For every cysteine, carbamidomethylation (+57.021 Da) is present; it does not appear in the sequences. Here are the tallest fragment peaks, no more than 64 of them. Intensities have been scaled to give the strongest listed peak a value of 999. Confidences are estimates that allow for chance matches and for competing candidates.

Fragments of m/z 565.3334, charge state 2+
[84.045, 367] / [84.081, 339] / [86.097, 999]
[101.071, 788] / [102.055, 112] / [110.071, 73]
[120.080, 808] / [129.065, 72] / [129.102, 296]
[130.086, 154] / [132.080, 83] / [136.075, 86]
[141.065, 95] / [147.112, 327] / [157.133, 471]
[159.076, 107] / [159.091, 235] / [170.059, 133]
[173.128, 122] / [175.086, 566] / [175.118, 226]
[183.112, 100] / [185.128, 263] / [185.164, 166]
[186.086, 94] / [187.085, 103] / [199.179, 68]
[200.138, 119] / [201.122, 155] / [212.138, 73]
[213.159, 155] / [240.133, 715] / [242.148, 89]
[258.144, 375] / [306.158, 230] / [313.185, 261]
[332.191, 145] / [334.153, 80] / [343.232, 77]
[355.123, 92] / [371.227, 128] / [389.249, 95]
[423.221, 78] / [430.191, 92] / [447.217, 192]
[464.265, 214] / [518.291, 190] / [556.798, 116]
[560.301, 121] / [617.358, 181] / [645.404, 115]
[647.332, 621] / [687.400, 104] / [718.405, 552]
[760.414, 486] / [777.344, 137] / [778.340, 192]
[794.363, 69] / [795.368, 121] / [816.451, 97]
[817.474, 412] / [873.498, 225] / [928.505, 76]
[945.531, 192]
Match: ALQVTVETLR
ID confidence: almost certain
PTMs: none
Monoisotopic mass: 1128.6503 Da
Bond coverage: 7 of 9
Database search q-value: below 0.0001
Precursor neutral mass: 1128.652 Da
Residues the ladder does not order: A1-L2, T8-L9
Labelled peaks:
[84.045, 367] imm. E-H2O / [84.081, 339] none / [86.097, 999] imm. L/I
[101.071, 788] imm. Q / [102.055, 112] imm. E / [110.071, 73] none
[120.080, 808] none / [129.065, 72] none / [129.102, 296] none
[130.086, 154] none / [132.080, 83] none / [136.075, 86] none
[141.065, 95] none / [147.112, 327] none / [157.133, 471] a2+
[159.076, 107] none / [159.091, 235] none / [170.059, 133] none
[173.128, 122] none / [175.086, 566] none / [175.118, 226] y1+
[183.112, 100] none / [185.128, 263] b2+ / [185.164, 166] none
[186.086, 94] none / [187.085, 103] none / [199.179, 68] none
[200.138, 119] none / [201.122, 155] none / [212.138, 73] none
[213.159, 155] none / [240.133, 715] none / [242.148, 89] none
[258.144, 375] none / [306.158, 230] none / [313.185, 261] b3+
[332.191, 145] none / [334.153, 80] none / [343.232, 77] none
[355.123, 92] none / [371.227, 128] none / [389.249, 95] y3+
[423.221, 78] none / [430.191, 92] none / [447.217, 192] none
[464.265, 214] y8-H2O++ / [518.291, 190] y4+ / [556.798, 116] none
[560.301, 121] none / [617.358, 181] y5+ / [645.404, 115] none
[647.332, 621] none / [687.400, 104] none / [718.405, 552] y6+
[760.414, 486] none / [777.344, 137] none / [778.340, 192] none
[794.363, 69] none / [795.368, 121] none / [816.451, 97] none
[817.474, 412] y7+ / [873.498, 225] none / [928.505, 76] y8-NH3+
[945.531, 192] y8+

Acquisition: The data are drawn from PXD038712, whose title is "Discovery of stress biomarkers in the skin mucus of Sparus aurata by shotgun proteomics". Species of origin: Sparus aurata. Sample details: material: skin mucus; treatment: hypoxia. Proteins were proteolysed with trypsin. Instrument | Q Exactive.